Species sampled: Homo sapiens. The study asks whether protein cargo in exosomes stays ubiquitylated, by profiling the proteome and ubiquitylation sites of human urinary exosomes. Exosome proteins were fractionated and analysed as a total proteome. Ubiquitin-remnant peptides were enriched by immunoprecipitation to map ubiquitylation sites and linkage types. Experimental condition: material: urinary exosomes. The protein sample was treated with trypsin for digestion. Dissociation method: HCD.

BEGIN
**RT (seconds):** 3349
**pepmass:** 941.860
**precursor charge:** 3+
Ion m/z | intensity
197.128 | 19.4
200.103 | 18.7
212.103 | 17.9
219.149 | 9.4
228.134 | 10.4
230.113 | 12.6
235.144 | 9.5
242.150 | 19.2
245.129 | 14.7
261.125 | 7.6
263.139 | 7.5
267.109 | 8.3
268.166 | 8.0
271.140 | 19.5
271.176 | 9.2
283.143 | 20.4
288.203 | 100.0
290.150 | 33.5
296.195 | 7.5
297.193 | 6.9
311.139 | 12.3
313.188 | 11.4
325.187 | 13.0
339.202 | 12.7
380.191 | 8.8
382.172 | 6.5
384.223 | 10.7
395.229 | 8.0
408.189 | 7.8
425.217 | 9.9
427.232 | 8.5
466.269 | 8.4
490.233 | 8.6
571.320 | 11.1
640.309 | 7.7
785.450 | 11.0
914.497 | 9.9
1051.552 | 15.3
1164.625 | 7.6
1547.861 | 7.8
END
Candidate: AAFYVAAQLLGAVAGAALLHEITPADIR isolated at M+1
Reliability: 0.90
Molecular formula: C130H208N34O36
Theoretical neutral mass: 2821.5490 Da
Explained intensity: 53%
Bond coverage: 7 of 27
Organism: Homo sapiens
Fragment matches: 200.103 = internal AGA, 228.134 = internal GAV, 242.150 = internal VAA, 271.140 = internal AAQ, 271.176 = y2-NH3, 288.203 = y2, 290.150 = b3, 313.188 = internal AQL, 380.191 = internal LHE, 384.223 = y7-H2O^2, 571.320 = y5, 785.450 = y7, 914.497 = y8, 1051.552 = y9, 1547.861 = y15